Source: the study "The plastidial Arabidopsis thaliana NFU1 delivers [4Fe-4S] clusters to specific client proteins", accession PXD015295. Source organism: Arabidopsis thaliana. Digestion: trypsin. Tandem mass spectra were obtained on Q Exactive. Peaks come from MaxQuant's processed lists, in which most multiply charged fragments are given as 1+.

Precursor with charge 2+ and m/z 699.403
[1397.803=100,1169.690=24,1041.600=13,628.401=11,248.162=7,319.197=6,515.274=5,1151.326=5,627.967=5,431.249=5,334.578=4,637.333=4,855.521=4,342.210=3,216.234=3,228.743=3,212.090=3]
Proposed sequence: VEKGEQVPVIATK
Estimated probability: 99%
Formula: C62H108N16O20 | Share of listed intensity explained: 80% | Bonds covered: 6 of 12 | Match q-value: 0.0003 | Order taken from the database: V1-E2, G4-E5, Q6-V7, P8-I10, T12-K13
Fragment assignments:
[1397.803=100 <precursor+>,1169.690=24 <y11+>,1041.600=13 <y10+>,628.401=11 <y6+>,248.162=7 <y2+>,319.197=6 <y3+>,515.274=5 <?>,1151.326=5 <?>,627.967=5 <?>,431.249=5 <?>,334.578=4 <?>,637.333=4 <?>,855.521=4 <y8+>,342.210=3 <?>,216.234=3 <?>,228.743=3 <?>,212.090=3 <?>]